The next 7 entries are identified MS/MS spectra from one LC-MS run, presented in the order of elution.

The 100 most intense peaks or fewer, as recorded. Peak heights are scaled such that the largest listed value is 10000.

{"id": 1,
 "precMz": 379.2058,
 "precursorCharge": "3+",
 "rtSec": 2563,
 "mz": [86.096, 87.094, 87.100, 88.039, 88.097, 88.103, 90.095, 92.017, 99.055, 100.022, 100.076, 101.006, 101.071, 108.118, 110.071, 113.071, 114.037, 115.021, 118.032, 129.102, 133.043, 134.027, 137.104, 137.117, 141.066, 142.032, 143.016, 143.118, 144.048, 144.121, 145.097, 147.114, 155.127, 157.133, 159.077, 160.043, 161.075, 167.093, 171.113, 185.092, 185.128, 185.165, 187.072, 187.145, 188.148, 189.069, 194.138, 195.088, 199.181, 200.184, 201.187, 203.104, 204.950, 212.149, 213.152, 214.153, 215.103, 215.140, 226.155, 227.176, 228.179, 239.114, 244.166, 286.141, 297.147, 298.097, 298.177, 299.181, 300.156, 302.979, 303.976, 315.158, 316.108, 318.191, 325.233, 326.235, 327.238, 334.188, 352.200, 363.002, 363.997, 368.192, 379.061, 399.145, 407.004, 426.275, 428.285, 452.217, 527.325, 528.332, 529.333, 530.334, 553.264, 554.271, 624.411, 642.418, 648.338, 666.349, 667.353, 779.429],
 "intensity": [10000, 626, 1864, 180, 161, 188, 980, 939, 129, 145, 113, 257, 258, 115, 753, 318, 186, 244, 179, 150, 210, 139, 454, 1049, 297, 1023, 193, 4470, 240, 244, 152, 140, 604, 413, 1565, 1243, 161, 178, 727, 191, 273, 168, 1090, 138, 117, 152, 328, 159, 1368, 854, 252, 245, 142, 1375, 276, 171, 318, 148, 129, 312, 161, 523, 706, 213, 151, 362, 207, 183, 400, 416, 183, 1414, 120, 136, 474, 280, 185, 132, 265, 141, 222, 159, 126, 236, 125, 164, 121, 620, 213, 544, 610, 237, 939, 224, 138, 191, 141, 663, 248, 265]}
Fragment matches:
155.13	y(1)
315.16	y(2)
452.22	y(3)
553.26	y(4)
666.35	y(5)
779.43	y(6)
171.11	b(2)
286.14	b(3)
137.12	y(1)-H2O
297.15	y(2)-H2O
648.34	y(5)-H2O
143.12	a(2)
157.13	int AL-CO
159.08	int DA-CO
185.13	int AL
187.07	int DA
187.15	int LT-CO
199.18	int LL-CO
215.10	int VD
215.14	int LT
227.18	int LL
239.11	int TH
298.10	int HC(cam)
300.16	int DAL
334.19	int LTH-H2O
352.20	int LTH
399.15	int THC(cam)
86.10	L/I immonium
88.04	D immonium
110.07	H immonium
133.04	C(cam) immonium
87.10	L/I immonium 13C
88.10	L/I immonium 13C2
144.12	a(2) 13C
554.27	y(4) 13C
667.35	y(5) 13C
Possible peptides:
1) AVDALLTHC(cam)K(+8)	0.98
PTMs: carbamidomethylation on C9 and a heavy SILAC label on K10; Elemental formula: C42[13C]6H82N12[15N]2O15S; Cleavages seen: 8 of 9

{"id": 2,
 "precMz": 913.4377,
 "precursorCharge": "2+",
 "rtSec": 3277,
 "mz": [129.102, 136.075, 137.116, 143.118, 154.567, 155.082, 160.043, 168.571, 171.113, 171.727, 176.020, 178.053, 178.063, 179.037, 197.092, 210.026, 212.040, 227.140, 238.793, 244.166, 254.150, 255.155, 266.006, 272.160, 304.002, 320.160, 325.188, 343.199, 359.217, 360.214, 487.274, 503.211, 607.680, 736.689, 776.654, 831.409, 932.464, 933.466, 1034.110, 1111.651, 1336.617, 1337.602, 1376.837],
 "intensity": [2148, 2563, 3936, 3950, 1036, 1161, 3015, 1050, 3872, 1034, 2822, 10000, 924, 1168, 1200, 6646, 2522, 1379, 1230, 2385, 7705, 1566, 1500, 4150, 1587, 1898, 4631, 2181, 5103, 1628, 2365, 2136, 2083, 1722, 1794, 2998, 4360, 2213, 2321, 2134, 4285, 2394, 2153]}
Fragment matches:
359.22	y(3)
487.27	y(4)
831.41	y(8)
932.46	y(9)
1336.62	y(13)
171.11	b(2)
272.16	b(3)
343.20	b(4)
137.12	y(1)-H2O
254.15	b(3)-H2O
325.19	b(4)-H2O
143.12	a(2)
244.17	a(3)
320.16	int TAF
255.16	b(3)-H2O 13C
933.47	y(9) 13C
Possible peptides:
1) AVTAFSSTETGSAEQGFK(+8)	0.90
PTMs: a heavy SILAC label on K18; Elemental formula: C72[13C]6H120N18[15N]2O30; Cleavages seen: 8 of 17

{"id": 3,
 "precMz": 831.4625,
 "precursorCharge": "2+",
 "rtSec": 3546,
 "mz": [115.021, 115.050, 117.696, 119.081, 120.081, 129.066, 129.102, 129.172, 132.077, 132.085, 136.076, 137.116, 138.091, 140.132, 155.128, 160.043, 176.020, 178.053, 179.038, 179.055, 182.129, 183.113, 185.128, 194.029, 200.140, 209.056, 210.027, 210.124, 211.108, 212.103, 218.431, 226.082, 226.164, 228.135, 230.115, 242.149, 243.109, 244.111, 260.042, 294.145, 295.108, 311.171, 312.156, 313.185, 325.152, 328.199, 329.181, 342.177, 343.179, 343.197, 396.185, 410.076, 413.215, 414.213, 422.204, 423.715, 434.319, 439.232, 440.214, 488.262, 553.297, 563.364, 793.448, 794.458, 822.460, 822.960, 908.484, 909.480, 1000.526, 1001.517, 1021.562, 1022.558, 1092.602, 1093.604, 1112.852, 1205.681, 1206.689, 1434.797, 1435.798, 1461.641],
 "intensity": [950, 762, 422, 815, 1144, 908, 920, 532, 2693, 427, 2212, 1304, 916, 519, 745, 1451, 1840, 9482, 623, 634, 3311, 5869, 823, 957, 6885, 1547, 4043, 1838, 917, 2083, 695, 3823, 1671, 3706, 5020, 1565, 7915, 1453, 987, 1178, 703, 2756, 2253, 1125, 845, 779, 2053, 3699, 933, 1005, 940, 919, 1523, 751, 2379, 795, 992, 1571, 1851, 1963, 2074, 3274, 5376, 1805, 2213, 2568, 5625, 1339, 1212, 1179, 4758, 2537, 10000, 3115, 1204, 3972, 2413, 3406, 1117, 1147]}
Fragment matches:
155.13	y(1)
434.32	y(3)
563.36	y(4)
793.45	y(6)
908.48	y(7)
1021.56	y(8)
1092.60	y(9)
1205.68	y(10)
1434.80	y(12)
228.14	b(2)
329.18	b(3)
137.12	y(1)-H2O
210.12	b(2)-H2O
211.11	b(2)-NH3
311.17	b(3)-H2O
312.16	b(3)-NH3
439.23	b(4)-H2O
440.21	b(4)-NH3
553.30	b(5)-NH3
200.14	a(2)
822.46	precursor-H2O²⁺
822.96	precursor-NH3²⁺
185.13	int LA
212.10	int TQ-H2O
230.12	int TQ
242.15	int QL
313.19	int QLA
343.20	int TQL
794.46	y(6) 13C
909.48	y(7) 13C
1022.56	y(8) 13C
1093.60	y(9) 13C
1206.69	y(10) 13C
1435.80	y(12) 13C
Possible peptides:
1) QVTQLAIDTEER(+10)LK(+8)	0.99
PTMs: a heavy SILAC label on R12 and a heavy SILAC label on K14; Elemental formula: C58[13C]12H122N14[15N]6O25; Cleavages seen: 10 of 13

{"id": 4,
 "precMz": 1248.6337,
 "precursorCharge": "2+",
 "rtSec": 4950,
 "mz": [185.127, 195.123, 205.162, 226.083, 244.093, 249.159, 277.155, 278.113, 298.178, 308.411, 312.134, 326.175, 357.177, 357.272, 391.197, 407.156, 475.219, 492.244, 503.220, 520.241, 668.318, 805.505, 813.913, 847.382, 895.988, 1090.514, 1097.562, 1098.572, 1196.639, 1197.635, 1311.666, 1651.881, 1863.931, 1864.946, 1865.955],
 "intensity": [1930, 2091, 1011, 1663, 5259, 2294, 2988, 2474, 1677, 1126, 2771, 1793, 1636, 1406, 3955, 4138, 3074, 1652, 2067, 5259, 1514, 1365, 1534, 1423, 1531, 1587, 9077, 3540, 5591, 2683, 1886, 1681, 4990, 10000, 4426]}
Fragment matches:
185.13	y(1)
1097.56	y(9)
1196.64	y(10)
1311.67	y(11)
1651.88	y(14)
1863.93	y(16)
277.16	b(2)
391.20	b(3)
520.24	b(4)
503.22	b(4)-NH3
249.16	a(2)
492.24	a(4)
226.08	int NE-H2O
244.09	int NE
278.11	int YN
357.18	int NEI
407.16	int YNE
1098.57	y(9) 13C
1197.64	y(10) 13C
1864.95	y(16) 13C
1865.96	y(16) 13C2
Possible peptides:
1) IYNEIPDINLDVPHSYSVLER(+10)	0.90
PTMs: a heavy SILAC label on R21; Elemental formula: C106[13C]6H172N24[15N]4O36; Cleavages seen: 9 of 20

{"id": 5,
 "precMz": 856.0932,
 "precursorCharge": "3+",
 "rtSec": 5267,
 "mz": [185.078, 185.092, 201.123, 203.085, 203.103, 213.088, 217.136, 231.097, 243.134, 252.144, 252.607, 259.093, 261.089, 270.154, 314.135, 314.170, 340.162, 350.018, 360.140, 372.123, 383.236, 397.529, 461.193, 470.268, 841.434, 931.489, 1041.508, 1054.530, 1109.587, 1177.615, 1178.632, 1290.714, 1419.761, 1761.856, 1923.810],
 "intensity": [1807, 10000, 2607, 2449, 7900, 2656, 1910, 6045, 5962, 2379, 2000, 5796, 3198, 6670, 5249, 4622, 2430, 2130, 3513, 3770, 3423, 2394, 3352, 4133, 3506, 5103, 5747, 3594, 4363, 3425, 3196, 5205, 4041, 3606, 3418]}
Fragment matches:
270.15	y(2)
383.24	y(3)
470.27	y(4)
841.43	y(7)
1041.51	y(9)
1177.62	y(10)
1290.71	y(11)
1419.76	y(12)
931.49	y(16)²⁺
203.10	b(2)
461.19	b(4)
252.14	y(2)-H2O
185.09	b(2)-H2O
314.14	b(3)-H2O
201.12	int LS
213.09	int TE-H2O
231.10	int TE
243.13	int LE
259.09	int EE
261.09	int EM
314.17	int LEA
360.14	int TEE
Possible peptides:
1) TTEEMLEAELELK(+8)AEEELSIDK(+8)	0.99
PTMs: a heavy SILAC label on K13 and a heavy SILAC label on K22; Elemental formula: C96[13C]12H180N20[15N]4O44S; Cleavages seen: 11 of 21

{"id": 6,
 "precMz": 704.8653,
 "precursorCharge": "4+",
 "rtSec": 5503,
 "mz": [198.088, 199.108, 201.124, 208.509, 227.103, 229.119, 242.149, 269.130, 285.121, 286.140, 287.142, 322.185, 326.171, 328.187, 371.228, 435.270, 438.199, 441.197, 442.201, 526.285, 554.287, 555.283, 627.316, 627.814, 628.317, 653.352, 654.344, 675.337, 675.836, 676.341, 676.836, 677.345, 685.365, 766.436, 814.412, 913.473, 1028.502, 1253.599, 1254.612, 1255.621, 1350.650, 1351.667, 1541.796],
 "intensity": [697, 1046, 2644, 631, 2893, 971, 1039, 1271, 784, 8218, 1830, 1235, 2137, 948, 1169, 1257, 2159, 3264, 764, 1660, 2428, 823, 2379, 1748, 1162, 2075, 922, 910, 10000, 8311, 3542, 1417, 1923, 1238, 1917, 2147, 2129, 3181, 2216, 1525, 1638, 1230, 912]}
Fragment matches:
322.19	y(2)
435.27	y(3)
685.37	y(5)
814.41	y(6)
913.47	y(7)
1028.50	y(8)
1253.60	y(10)
627.32	y(10)²⁺
1350.65	y(11)
675.84	y(11)²⁺
286.14	b(3)
199.11	int PE-CO
201.12	int LD-CO
227.10	int PE
229.12	int LD
242.15	int IQ
326.17	int DIP
328.19	int VDL
438.20	int PPQD
441.20	int PEVD
653.35	int PEVDLV
287.14	b(3) 13C
442.20	int PEVD 13C
627.81	y(10)²⁺ 13C
628.32	y(10)²⁺ 13C2
676.34	y(11)²⁺ 13C
1254.61	y(10) 13C
1255.62	y(10) 13C2
Possible peptides:
1) GLDIPEVDLVIQSSPPQDVESYIHR(+10)	0.90
PTMs: a heavy SILAC label on R25; Elemental formula: C118[13C]6H196N28[15N]4O42; Cleavages seen: 9 of 24

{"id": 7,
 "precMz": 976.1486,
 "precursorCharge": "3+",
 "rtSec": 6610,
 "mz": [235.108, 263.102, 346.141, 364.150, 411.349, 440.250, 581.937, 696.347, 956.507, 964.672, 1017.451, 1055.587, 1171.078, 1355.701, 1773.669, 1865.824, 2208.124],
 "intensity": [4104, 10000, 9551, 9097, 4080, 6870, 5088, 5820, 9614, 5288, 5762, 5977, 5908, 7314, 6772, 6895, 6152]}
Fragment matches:
696.35	y(5)
956.51	y(7)
1055.59	y(8)
1355.70	y(11)
263.10	b(2)
364.15	b(3)
346.14	b(3)-H2O
235.11	a(2)
Possible peptides:
1) FDTLC(cam)DLYDTLTITQAVIFC(cam)NTK(+8)R(+10)	0.90
PTMs: carbamidomethylation on C5, carbamidomethylation on C20, a heavy SILAC label on K23 and a heavy SILAC label on R24; Elemental formula: C116[13C]12H202N26[15N]6O41S2; Cleavages seen: 6 of 23

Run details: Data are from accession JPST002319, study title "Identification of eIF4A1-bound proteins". Organism: Homo sapiens. The study identifies proteins bound to the translation initiation factor eIF4A1 in HEK293 cells. Lysates from unlabelled naive cells and heavy-labelled cells expressing SBP-tagged eIF4A1 were subjected to streptavidin pulldown and pooled for a single SILAC LC-MS/MS analysis. Sample conditions: strain: HEK293; material: cells; extract: streptavidin pulldown; silac mix: light naive cells vs heavy SBP-tagged eIF4A1-expressing cells. Digest: trypsin. MS used: Q Exactive.